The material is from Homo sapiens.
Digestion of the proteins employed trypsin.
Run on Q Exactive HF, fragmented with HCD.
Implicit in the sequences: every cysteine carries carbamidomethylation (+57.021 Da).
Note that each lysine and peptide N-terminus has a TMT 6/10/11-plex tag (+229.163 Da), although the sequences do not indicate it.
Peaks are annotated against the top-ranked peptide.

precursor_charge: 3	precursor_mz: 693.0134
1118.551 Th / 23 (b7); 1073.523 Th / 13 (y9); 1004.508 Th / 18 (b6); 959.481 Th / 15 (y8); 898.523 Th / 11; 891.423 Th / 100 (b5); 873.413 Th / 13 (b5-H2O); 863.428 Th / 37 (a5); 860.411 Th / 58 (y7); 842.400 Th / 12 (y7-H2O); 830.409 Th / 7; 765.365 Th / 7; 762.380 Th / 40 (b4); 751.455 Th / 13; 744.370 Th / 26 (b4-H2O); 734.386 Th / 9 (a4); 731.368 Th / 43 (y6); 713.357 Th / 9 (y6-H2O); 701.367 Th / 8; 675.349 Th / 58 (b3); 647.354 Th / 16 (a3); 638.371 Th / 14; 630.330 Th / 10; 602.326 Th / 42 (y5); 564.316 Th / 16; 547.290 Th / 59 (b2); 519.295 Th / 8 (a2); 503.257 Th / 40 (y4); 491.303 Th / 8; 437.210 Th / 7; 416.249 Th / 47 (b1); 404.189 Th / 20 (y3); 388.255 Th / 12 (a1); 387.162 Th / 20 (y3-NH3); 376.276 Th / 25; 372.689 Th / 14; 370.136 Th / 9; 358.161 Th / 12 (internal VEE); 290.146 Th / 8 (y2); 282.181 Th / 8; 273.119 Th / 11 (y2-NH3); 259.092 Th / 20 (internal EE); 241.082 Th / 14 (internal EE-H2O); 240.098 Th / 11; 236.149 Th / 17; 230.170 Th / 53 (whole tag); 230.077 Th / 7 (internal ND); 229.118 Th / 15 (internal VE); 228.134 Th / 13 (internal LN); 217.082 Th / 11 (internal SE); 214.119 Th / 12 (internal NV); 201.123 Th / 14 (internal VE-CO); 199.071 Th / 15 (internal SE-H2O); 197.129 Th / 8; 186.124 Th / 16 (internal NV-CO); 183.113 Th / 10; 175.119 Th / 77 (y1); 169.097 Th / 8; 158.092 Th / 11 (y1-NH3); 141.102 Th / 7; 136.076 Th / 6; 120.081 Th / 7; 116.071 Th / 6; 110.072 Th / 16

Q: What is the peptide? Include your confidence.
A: WMQSELNVEEVVNDR
Est. probability: 99%
Could also be: -

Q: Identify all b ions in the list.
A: b1, b2, b3, b4, b5, b6 and b7.

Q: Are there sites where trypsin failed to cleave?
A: No site was missed.

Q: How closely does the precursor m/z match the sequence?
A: Expected m/z 693.0122; deviation +1.7 ppm.

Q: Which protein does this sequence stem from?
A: Protein MIX23 (MIX23, Q4VC31), residues 111 to 125.